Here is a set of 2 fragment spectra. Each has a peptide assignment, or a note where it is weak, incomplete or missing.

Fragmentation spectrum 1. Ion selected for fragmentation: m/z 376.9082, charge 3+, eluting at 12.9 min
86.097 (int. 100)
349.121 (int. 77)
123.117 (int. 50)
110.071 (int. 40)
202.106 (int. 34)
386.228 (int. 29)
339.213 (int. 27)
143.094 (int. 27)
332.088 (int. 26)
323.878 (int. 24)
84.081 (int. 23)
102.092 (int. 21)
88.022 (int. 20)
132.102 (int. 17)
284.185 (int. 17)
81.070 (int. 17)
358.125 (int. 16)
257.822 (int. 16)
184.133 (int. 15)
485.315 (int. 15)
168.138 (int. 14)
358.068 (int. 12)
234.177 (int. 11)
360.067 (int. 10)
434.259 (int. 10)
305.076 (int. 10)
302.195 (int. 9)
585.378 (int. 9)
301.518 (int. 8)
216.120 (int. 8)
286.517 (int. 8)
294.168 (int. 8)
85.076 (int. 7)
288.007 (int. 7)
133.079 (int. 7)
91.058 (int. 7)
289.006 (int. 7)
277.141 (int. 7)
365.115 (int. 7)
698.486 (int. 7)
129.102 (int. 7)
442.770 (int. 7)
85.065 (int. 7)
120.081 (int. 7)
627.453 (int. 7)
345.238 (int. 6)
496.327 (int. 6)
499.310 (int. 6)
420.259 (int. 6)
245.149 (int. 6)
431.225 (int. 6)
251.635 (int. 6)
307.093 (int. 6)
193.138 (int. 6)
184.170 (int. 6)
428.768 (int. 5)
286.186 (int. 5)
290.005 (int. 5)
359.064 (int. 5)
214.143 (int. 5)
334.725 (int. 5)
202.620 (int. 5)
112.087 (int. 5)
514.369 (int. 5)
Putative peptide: HRHALRLLI (99%)
Backbone bonds with an ion: 8 of 8; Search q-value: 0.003
Peaks accounted for: 86.097 = Imm-L/I | 110.071 = Imm-H | 386.228 = b6^2+ | 132.102 = y1 | 434.259 = b7-NH3^2+ | 216.120 = b3^2+ | 294.168 = b2 | 277.141 = b2-NH3 | 698.486 = y6 | 442.770 = b7^2+ | 627.453 = y5 | 496.327 = y8^2+ | 499.310 = b8^2+ | 431.225 = b3 | 251.635 = b4^2+ | 112.087 = Imm-R-NH3 | 514.369 = y4

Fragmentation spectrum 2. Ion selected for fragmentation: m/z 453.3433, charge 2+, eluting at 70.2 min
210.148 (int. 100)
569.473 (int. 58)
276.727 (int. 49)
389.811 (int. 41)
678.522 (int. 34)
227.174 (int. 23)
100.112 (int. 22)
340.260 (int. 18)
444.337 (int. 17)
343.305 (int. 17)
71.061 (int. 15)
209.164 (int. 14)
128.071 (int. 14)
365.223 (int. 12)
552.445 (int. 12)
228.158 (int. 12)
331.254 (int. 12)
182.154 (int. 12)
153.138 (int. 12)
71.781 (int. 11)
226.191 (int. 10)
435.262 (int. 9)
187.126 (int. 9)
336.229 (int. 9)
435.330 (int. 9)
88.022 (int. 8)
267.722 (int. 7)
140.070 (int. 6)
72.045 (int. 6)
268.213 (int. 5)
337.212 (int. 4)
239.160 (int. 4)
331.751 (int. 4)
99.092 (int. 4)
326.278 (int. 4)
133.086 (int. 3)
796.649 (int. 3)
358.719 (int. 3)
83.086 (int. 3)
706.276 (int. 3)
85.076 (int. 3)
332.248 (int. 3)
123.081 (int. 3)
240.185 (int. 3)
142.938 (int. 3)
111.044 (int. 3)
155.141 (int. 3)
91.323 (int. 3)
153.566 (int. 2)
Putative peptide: unknown

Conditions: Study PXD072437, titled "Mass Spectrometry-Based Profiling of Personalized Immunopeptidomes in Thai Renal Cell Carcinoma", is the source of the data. The analysed material came from Homo sapiens. Tissue pulverised and lysed; HLA class I complexes immunopurified with W6/32 antibody on Protein G; peptides eluted in 10% acetic acid; offline RP-HPLC into 11 pooled fractions; nano LC-MS/MS on Q Exactive, label-free. The sample: material: kidney tumour tissue; clinical group: renal cell carcinoma; extract: HLA class I immunopeptides (W6/32 immunoprecipitation); fraction: 5. Measurement was carried out with no protease digestion. Acquisition was done on Q Exactive HF.